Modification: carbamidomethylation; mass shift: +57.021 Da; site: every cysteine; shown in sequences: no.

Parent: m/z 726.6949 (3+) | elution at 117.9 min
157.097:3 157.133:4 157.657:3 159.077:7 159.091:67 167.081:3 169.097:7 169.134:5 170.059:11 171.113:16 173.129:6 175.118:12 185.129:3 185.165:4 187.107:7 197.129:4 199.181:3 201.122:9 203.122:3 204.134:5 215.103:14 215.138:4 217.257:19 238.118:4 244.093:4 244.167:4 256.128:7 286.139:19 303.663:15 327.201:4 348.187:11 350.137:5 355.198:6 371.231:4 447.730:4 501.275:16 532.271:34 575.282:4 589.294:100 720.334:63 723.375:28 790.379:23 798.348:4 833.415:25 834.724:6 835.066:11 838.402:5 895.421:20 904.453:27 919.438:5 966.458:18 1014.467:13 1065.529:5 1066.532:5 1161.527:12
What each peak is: int. LA-CO (157.133) | b2 (171.113) | int. TV-CO (173.129) | int. LA (185.129) | y2-NH3 (187.107) | int. LT-H2O (197.129) | int. TV (201.122) | y2 (204.134) | int. LT (215.138) | int. NE (244.093) | b3 (286.139) | y4 (348.187) | y6 (532.271) | y7 (589.294) | y8 (720.334) | y16^2+ (790.379) | y9 (833.415) | y10 (904.453) | b10 (1014.467)
Match: GIDLTVNEGDFLAIMGPSGSGK, very strong, 99%
Theoretical neutral mass: 2177.0674 Da
Mass error: -2.1 ppm
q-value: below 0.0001
Observed mass: 2177.063 Da

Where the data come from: Organism of origin: Streptococcus mutans serotype C. The sample: material: cytoplasmic membrane; medium: Terleckyj defined medium; genotype: wild type. Protein cleavage by trypsin. Source instrument: Q Exactive HF.